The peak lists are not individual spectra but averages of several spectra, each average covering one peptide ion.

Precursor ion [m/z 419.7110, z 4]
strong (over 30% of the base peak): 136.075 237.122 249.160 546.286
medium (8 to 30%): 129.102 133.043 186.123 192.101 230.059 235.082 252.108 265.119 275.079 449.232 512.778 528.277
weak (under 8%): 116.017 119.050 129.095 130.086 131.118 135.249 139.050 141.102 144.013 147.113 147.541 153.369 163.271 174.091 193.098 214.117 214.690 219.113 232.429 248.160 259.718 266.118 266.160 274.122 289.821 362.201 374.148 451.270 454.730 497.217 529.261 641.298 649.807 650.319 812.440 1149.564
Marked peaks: {"y1": 147.113, "y2": 248.160, "y3": 362.201, "y4": 449.232, "y5": 546.286, "y9++": 512.778, "y11++": 649.807, "b2": 265.119, "y1-H2O": 129.102, "y1-NH3": 130.086, "y5-H2O": 528.277, "y5-NH3": 529.261, "y8-NH3++": 454.730, "y11-NH3++": 641.298, "a2": 237.122, "int(NV-CO)": 186.123, "int(NV)": 214.117, "int(NH)": 252.108, "int(HK)": 266.160, "int(IC(+57.02))": 274.122, "int(C(+57.02)N)": 275.079, "int(C(+57.02)NV)": 374.148, "Imm-C(cam)": 133.043, "Imm-Y": 136.075, "b2 isotope": 266.118, "y11++ isotope": 650.319}
Possible identities: {"TYIC(+57.02)NVNHKPSNTK": "99%"}
Formula: C71H114N22O23S
Monoisotopic mass: 1674.8148 Da
Matched intensity: 75%
Bond coverage: 8 of 13
Residues the ladder does not order: T1-Y2, C4-N5, V6-K9

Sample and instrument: Fragmented by HCD.